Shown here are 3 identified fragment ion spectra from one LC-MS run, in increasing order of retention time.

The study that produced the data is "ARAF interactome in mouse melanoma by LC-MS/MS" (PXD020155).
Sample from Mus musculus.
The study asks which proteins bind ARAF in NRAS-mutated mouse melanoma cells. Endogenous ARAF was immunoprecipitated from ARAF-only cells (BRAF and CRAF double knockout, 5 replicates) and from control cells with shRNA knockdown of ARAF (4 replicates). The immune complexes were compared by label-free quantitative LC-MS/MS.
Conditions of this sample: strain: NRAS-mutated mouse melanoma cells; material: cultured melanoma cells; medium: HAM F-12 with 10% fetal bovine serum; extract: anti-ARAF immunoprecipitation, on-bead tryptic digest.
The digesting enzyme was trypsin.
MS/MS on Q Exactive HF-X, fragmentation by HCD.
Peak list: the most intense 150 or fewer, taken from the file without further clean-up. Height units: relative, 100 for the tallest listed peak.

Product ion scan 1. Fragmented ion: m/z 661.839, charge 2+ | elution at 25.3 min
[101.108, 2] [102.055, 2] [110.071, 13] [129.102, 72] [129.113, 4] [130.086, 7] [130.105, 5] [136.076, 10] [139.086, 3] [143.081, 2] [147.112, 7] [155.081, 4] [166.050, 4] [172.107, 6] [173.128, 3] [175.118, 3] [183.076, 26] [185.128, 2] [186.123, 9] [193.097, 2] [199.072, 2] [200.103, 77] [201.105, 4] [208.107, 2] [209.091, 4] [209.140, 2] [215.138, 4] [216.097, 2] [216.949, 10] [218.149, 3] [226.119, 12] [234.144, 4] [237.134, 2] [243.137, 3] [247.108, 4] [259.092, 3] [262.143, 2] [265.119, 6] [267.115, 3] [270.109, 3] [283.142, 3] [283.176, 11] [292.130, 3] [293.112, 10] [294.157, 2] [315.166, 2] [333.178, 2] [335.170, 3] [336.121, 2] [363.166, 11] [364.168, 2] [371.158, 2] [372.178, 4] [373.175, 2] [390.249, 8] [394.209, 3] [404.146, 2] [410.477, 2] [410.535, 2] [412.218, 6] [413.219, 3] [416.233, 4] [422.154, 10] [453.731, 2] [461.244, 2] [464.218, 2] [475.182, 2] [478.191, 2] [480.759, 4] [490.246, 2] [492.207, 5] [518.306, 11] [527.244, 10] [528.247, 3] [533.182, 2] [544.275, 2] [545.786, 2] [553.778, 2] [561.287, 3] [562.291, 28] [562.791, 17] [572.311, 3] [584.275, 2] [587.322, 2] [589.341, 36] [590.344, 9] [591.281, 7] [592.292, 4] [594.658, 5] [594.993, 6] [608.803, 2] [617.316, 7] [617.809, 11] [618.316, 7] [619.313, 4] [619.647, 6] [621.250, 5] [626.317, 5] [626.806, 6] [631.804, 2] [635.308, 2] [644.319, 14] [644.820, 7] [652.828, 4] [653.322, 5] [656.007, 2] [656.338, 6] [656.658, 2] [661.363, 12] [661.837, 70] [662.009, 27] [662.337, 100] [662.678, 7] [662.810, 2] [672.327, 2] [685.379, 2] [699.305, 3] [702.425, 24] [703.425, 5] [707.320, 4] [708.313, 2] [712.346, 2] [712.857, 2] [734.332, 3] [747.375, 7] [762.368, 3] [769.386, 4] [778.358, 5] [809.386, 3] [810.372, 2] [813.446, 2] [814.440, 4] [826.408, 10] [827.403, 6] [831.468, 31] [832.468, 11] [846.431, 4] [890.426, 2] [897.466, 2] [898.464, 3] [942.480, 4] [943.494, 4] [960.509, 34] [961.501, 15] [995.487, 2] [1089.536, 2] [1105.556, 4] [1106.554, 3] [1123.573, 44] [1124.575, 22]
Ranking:
- AQYEEIAQRSK 99%
Peak assignments:
imm K	101.108
imm E	102.055
y(1)-H2O	129.102
imm R	129.113
y(1)-NH3	130.086
y(1)-H2O iso1	130.105
imm Y	136.076
y(1)	147.112
a(2)	172.107
b(2)-NH3	183.076
int. IA	185.128
b(2)	200.103
b(2) iso1	201.105
y(2)	234.144
int. EE	259.092
int. YE-CO	265.119
int. QY	292.130
int. YE	293.112
a(3)	335.170
b(3)	363.166
b(3) iso1	364.168
int. EEI	372.178
y(3)	390.249
int. YEE-H2O	404.146
y(7)++	416.233
int. YEE	422.154
b(4)-NH3	475.182
y(8)++	480.759
b(4)	492.207
y(4)	518.306
y(9)-NH3++	553.778
y(9)++	562.291
y(9)++ iso1	562.791
y(5)-NH3	572.311
y(5)	589.341
y(5) iso1	590.344
y(10)-H2O++	617.316
y(10)-NH3++	617.809
y(10)-NH3++ iso1	618.316
b(5)	621.250
y(10)++	626.317
precursor-H2O++	652.828
precursor-NH3++	653.322
precursor++	661.837
precursor++ iso1	662.337
y(6)	702.425
y(6) iso1	703.425
b(6)	734.332
y(7)-NH3	814.440
y(7)	831.468
y(7) iso1	832.468
y(8)	960.509
b(9)	1089.536
y(9)-H2O	1105.556
y(9)-H2O iso1	1106.554
y(9)	1123.573
y(9) iso1	1124.575

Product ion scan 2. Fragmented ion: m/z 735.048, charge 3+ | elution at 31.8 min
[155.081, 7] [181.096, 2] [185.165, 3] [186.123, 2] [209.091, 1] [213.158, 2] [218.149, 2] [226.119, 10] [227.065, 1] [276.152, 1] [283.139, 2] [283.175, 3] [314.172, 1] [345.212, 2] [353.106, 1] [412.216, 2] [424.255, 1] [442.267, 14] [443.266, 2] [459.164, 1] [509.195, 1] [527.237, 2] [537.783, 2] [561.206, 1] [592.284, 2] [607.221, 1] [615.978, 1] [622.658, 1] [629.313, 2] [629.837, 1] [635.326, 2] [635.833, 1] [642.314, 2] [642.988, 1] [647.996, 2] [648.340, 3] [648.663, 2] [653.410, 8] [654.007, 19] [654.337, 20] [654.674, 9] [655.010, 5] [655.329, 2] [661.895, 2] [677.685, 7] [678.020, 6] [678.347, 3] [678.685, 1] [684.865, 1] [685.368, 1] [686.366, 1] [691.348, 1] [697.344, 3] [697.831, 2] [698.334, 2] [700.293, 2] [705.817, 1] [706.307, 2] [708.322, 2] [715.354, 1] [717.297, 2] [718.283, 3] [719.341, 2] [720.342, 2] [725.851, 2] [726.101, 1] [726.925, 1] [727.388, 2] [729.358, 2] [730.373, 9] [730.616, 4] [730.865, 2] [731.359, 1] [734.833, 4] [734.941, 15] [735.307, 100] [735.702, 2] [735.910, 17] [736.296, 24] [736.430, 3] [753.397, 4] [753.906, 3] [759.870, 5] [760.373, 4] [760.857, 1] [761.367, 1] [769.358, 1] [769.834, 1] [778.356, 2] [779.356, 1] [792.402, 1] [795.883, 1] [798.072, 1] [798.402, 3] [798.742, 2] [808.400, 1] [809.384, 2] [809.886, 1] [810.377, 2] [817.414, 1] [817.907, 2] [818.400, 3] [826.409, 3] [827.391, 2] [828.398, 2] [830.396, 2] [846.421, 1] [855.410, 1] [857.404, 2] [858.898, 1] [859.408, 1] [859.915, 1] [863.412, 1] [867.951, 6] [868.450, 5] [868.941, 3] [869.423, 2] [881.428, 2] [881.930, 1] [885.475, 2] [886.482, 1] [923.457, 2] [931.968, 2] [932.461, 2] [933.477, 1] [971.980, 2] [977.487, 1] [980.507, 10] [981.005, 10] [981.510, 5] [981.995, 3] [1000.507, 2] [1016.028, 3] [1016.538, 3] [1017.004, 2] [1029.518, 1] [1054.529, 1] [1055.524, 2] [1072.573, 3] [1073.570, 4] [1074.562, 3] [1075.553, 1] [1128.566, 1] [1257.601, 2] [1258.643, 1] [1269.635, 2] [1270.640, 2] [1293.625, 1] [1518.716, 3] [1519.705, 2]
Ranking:
- ATAPQTQHVSPMRQVEPPTK 99%
Peak assignments:
b(2)-H2O	155.081
b(3)-H2O	226.119
y(3)	345.212
y(4)-H2O	424.255
y(4)	442.267
y(4) iso1	443.266
int. PQTQH	592.284
y(11)++	635.326
y(11)++ iso1	635.833
y(17)+++	654.007
y(17)+++ iso1	654.337
y(17)+++ iso2	654.674
y(17)+++ iso3	655.010
y(18)+++	677.685
y(18)+++ iso1	678.020
y(12)++	684.865
y(12)++ iso1	685.368
int. PQTQHV	691.348
precursor-NH3+++	729.358
y(13)++	753.397
b(15)-NH3++	808.400
y(14)++	817.414
y(15)++	867.951
y(15)++ iso1	868.450
b(16)++	881.428
b(16)++ iso1	881.930
y(16)-NH3++	923.457
y(16)++	931.968
y(16)++ iso1	932.461
y(17)-NH3++	971.980
y(17)++	980.507
y(17)++ iso1	981.005
y(17)++ iso2	981.510
y(18)++	1016.028
y(18)++ iso1	1016.538
y(11)	1269.635
y(11) iso1	1270.640

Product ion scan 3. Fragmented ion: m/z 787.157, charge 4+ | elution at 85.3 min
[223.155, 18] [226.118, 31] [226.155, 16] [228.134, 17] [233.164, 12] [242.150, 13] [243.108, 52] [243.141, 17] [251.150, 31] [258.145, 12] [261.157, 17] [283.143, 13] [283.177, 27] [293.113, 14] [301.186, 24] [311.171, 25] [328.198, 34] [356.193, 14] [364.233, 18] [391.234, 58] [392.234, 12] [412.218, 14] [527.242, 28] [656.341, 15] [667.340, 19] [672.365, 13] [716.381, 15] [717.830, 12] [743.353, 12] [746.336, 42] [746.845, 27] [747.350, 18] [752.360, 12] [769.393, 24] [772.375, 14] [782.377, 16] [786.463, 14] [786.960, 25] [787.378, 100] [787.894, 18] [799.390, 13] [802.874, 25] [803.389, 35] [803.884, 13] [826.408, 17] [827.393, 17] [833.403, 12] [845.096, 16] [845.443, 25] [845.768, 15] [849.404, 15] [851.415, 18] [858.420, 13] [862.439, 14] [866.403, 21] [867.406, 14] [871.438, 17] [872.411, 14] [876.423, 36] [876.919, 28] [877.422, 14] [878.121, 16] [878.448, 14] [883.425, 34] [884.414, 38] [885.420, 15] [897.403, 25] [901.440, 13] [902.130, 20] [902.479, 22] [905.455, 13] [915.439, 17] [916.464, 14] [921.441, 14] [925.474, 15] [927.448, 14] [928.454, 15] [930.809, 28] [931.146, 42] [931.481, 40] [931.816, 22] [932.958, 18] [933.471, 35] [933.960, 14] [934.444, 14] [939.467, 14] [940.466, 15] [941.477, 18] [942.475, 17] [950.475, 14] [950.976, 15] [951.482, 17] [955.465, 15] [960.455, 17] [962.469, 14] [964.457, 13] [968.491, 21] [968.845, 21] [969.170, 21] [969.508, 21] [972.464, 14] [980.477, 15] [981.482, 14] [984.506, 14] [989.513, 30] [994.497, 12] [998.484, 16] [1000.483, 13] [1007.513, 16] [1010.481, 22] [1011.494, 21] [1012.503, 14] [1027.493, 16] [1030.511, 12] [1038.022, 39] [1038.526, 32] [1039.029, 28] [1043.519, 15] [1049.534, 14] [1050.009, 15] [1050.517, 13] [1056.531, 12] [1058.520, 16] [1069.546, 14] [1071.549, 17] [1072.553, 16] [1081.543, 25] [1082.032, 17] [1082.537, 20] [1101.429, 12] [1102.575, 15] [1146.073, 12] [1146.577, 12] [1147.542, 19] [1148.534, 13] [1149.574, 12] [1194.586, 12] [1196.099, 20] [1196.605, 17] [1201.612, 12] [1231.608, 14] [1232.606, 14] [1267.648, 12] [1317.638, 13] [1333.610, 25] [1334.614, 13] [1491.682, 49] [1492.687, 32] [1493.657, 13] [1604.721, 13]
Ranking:
- GGGALSAVAATKSPIIFIGTGEHIDDFEPFK 99%
Peak assignments:
int. GAL	242.150
b(4)	243.108
int. SAV	258.145
int. ATK-H2O	283.177
int. ATK	301.186
a(5)	328.198
b(5)	356.193
y(3)	391.234
y(3) iso1	392.234
y(5)	667.340
y(12)++	717.830
y(13)++	746.336
y(6)	782.377
y(14)++	802.874
y(23)+++	845.096
y(15)++	876.423
y(15)++ iso1	876.919
y(15)++ iso2	877.422
y(24)+++	878.121
y(24)+++ iso1	878.448
y(7)	897.403
y(26)+++	930.809
y(26)+++ iso1	931.146
y(26)+++ iso2	931.481
y(26)+++ iso3	931.816
y(16)++	932.958
y(27)+++	968.491
y(17)-H2O++	980.477
y(17)++	989.513
y(8)	1010.481
y(18)++	1038.022
y(18)++ iso1	1038.526
y(18)++ iso2	1039.029
y(19)++	1081.543
y(9)	1147.542
y(21)++	1196.099
y(21)++ iso1	1196.605
b(26)-NH3++	1231.608
y(11)	1333.610
y(11) iso1	1334.614
y(13)	1491.682
y(13) iso1	1492.687